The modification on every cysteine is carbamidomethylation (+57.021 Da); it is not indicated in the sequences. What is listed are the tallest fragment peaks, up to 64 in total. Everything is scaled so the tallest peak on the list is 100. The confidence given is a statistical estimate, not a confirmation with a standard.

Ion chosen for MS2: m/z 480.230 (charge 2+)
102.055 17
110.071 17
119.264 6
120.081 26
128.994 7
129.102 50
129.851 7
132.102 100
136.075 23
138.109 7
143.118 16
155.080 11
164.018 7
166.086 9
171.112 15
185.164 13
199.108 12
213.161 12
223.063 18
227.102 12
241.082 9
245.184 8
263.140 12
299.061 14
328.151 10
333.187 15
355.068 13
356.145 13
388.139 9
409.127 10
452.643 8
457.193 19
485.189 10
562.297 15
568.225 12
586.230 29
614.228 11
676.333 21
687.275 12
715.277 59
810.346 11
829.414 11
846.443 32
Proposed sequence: TPEEEEIL
Probability correct: 99%
Formula: C41H66N8O18; Calculated mass: 958.4495 Da; Intensity explained: 44%; Backbone bonds with an ion: 6 of 7; From protein: Small ribosomal subunit protein eS8 (RPS8, P62241); Species: Homo sapiens; Precursor neutral mass: 958.445 Da
Fragment annotation:
| m/z | ion |
|---|---|
| 132.10 | y1 |
| 245.18 | y2 |
| 199.11 | b2 |
| 328.15 | b3 |
| 457.19 | b4 |
| 586.23 | b5 |
| 715.28 | b6 |
| 568.23 | b5-H2O |
| 810.35 | b7-H2O |
| 171.11 | a2 |
| 356.15 | int. PEE |
| 485.19 | int. PEEE |
| 614.23 | int. PEEEE |
| 102.06 | immonium E |

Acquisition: The sample material stems from Homo sapiens. Enzyme: chymotrypsin. Mass spectrometer Q Exactive Plus, fragmentation HCD.